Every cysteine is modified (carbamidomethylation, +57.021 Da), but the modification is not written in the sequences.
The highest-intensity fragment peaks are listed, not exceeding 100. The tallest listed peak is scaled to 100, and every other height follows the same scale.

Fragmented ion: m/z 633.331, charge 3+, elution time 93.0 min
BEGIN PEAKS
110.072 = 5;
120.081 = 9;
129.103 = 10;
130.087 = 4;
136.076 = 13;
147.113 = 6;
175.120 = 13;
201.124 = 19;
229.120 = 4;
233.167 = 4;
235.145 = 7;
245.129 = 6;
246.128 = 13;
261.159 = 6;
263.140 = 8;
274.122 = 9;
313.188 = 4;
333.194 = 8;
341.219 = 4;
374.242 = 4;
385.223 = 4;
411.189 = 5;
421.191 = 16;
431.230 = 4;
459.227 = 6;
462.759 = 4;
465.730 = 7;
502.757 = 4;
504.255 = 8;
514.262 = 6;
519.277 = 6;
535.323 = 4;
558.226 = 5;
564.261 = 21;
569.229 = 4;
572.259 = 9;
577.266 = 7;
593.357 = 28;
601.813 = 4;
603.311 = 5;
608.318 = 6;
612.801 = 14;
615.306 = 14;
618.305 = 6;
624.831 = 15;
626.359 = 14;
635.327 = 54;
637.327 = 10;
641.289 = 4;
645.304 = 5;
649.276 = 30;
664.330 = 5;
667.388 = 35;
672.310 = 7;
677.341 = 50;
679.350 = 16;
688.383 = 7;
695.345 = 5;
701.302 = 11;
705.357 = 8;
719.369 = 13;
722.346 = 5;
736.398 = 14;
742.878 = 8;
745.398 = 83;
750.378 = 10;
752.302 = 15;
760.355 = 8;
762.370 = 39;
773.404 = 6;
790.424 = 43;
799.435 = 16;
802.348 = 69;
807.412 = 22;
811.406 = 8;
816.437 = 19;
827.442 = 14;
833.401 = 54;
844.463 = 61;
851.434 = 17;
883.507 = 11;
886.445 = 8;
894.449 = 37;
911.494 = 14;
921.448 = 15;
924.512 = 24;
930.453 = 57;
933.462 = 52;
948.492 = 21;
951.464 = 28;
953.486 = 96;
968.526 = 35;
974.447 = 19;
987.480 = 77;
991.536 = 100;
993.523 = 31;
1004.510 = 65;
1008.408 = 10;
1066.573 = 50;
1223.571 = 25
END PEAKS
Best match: KRPGLDPFGPALSEEER - 90%
PTMs: none
Formula: C83H132N24O27
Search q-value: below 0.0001
Stretches of unproven order: K1-D6, P7-F8, S13-E16
Peak identities:
987.480: y9
930.453: y8
833.401: y7
762.370: y6
667.388: b6
968.526: b9
649.276: y5
911.494: b8
175.120: y1
120.081: imm(F)
465.730: y8++

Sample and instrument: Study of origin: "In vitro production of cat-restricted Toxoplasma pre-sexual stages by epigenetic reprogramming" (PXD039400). Organisms in this study: Homo sapiens and Toxoplasma gondii RH. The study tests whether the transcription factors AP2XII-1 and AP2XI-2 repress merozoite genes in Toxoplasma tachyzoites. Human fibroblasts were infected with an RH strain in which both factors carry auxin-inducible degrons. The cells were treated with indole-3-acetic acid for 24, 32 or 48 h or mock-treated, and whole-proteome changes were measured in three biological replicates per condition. Conditions of this sample: strain: RH AP2XII-1 mAID / AP2XI-2 mAID; material: infected human foreskin fibroblast cells; genotype: AP2XII-1 and AP2XI-2 conditional double knockdown (auxin-inducible degron); treatment: indole-3-acetic acid (AP2 depletion); time: 48 h; medium: DMEM with 10% fetal bovine serum. The peptides result from digestion with trypsin. Note that the instrument was Q Exactive HF.